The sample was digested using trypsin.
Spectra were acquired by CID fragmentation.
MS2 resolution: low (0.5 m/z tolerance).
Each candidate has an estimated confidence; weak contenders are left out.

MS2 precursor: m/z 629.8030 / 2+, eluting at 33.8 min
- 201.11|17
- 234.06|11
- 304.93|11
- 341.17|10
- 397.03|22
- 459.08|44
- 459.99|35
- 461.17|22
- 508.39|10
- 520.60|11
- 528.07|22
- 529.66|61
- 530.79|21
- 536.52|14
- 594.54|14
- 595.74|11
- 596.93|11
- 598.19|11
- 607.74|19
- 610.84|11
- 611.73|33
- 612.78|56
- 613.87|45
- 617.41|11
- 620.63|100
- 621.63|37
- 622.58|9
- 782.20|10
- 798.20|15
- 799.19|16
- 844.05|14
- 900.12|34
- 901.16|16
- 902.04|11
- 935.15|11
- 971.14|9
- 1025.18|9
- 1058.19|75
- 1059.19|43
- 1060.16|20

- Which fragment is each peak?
  y2 +SK: 234.06
y3 +Y: 397.03
y4 +M: 528.07
y8: 900.12
y9 +A: 971.14
y10 +S: 1058.19
y10++: 529.66
b2 +SI: 201.11
b10: 1025.18
b4-H2O: 341.17
parent-H2O++: 620.63
y8 M+1: 901.16
y10 M+1: 1059.19

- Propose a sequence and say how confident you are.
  {"SISAGDTVMYSK": "very strong"}

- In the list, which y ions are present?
  y2, y3, y4, y8, y9 and y10.

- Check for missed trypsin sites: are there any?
  Count: 0.

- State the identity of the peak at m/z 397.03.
  For m/z 397.03, the assignment is y3: the last 3 residues (YSK), charge 1+.

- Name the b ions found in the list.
  b2 and b10.